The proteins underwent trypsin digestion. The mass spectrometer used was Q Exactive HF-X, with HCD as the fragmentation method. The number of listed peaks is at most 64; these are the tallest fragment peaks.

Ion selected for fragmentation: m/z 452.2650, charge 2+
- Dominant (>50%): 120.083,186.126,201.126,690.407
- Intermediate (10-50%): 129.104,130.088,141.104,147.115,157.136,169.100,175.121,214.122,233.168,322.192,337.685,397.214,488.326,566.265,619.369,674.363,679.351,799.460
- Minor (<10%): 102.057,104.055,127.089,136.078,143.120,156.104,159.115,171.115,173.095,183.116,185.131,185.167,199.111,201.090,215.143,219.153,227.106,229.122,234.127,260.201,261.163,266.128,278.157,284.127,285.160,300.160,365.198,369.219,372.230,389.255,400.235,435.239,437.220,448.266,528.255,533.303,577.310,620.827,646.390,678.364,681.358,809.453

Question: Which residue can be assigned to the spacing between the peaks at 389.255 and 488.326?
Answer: They sit 99.071 apart, and that matches valine (V) (residue mass 99.068).

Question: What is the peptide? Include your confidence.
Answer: NVAMVTLR
Estimated probability: 0.99
Alternative assignments: n/a

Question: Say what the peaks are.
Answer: 104.055 [M immonium]; 175.121 [y1+]; 186.126 [a2+]; 214.122 [b2+]; 285.160 [b3+]; 372.230 [y3-NH3+]; 389.255 [y3+]; 488.326 [y4+]; 619.369 [y5+]; 690.407 [y6+]
Probable co-eluting peptide: GHAVITELTGEVK (3+), giving 147.115 [y1+]; 266.128 [b3+]; 365.198 [b4+]; 533.303 [y5+]; 646.390 [y6+]